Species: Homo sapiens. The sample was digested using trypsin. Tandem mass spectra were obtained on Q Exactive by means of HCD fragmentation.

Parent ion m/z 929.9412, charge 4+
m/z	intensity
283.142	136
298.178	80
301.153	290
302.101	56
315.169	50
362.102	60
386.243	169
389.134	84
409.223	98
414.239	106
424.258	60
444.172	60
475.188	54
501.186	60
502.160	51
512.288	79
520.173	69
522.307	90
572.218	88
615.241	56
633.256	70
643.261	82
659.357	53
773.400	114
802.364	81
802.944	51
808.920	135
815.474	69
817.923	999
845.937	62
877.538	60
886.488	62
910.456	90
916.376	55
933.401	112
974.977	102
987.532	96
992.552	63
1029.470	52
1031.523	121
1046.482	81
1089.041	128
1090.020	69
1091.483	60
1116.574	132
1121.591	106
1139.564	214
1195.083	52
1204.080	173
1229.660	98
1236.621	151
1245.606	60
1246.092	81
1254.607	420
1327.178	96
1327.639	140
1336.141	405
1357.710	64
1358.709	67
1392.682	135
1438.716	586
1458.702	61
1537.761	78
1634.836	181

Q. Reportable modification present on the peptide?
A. The answer is no.

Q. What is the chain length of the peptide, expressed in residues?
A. It has 32 residues.

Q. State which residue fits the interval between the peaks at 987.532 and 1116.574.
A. The interval measures 129.042 and matches glutamate (E), residue mass 129.043.

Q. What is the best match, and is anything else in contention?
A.
1. VSNISADDMLYTETDLEESMDKIETINFHEVK	99%

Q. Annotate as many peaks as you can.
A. 283.142 -> b3-H2O+ | 301.153 -> b3+ | 302.101 -> int(ADD) | 315.169 -> int(SNI) | 362.102 -> int(DDM) | 386.243 -> a4+ | 389.134 -> int(SADD) | 414.239 -> b4+ | 475.188 -> int(DDML) | 512.288 -> y4+ | 659.357 -> y5+ | 773.400 -> y6+ | 802.364 -> b8+ | 845.937 -> y14++ | 886.488 -> y7+ | 910.456 -> y15++ | 916.376 -> b9-NH3+ | 933.401 -> b9+ | 974.977 -> y16++ | 987.532 -> y8+ | 1029.470 -> b10-NH3+ | 1031.523 -> y17++ | 1046.482 -> b10+ | 1089.041 -> y18++ | 1116.574 -> y9+ | 1139.564 -> y19++ | 1195.083 -> y20-H2O++ | 1204.080 -> y20++ | 1229.660 -> y10+ | 1245.606 -> y21-H2O++ | 1246.092 -> y21-NH3++ | 1254.607 -> y21++ | 1327.639 -> y22-NH3++ | 1336.141 -> y22++ | 1392.682 -> y23++

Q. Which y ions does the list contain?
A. y4, y5, y6, y7, y8, y9, y10, y14, y15, y16, y17, y18, y19, y20, y21, y22 and y23.

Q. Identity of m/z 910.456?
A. Identity of m/z 910.456: y15++ - the last 15 residues (ESMDKIETINFHEVK), charge 2+.